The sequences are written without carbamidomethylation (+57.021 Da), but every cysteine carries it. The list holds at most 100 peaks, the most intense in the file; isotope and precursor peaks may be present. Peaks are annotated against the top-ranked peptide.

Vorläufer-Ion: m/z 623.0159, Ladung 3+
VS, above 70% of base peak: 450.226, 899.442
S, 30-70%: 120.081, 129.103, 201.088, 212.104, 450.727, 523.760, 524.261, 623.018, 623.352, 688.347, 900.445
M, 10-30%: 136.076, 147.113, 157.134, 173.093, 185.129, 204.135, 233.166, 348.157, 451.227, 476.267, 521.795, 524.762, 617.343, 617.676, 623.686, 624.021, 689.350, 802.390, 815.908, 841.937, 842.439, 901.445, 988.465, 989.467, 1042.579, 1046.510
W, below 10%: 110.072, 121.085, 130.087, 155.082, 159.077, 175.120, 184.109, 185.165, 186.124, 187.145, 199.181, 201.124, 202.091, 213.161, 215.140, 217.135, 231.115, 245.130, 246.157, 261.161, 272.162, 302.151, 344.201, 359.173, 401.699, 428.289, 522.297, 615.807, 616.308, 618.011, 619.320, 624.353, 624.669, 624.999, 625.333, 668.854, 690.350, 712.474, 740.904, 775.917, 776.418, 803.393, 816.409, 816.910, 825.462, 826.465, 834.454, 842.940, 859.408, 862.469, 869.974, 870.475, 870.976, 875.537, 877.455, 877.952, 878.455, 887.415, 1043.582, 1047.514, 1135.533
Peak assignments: 110.072 imm. H; 120.081 imm. F; 121.085 imm. F+i; 129.103 y1-H2O; 130.087 y1-NH3; 147.113 y1; 186.124 y2-H2O; 204.135 y2; 521.795 y10²⁺; 522.297 y10²⁺+i; 617.343 p-NH3³⁺; 617.676 p-NH3³⁺+i; 618.011 p-NH3³⁺+2i; 623.018 p³⁺; 623.352 p³⁺+i; 623.686 p³⁺+2i; 624.021 p³⁺+3i; 775.917 b14²⁺; 776.418 b14²⁺+i; 825.462 b7; 826.465 b7+i; 834.454 y15²⁺; 869.974 y16²⁺; 870.475 y16²⁺+i; 870.976 y16²⁺+2i; 1042.579 y10; 1043.582 y10+i
Match: KAEVFLHPEEVSLAIGK
Confidence in the match: 0.90
Precursor error: +0.4 ppm
Backbone bonds with an ion: 6 of 16
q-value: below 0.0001
Order not fixed by the main ion series: E3-H7, P8-A14
Likely interfering peptide: AEFPNPDGMLR [z=2] - 175.120 y1; 201.088 b2; 348.157 b3; 476.267 y4; 688.347 y6; 802.390 y7; 899.442 y8; 1046.510 y9

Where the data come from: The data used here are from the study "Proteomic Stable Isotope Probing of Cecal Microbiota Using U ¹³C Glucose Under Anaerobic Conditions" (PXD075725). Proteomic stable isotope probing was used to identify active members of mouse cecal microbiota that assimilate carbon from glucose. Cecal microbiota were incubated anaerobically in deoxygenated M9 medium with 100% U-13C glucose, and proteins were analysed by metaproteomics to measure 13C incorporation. The sample: organism: mouse cecal microbiota; treatment: 100% U-13C glucose labelling; medium: deoxygenated M9 medium with 0.3 g/L sodium thioglycolate; setting: anaerobic incubation. Proteolysis was carried out with trypsin. Acquisition: HCD on Orbitrap Fusion Lumos.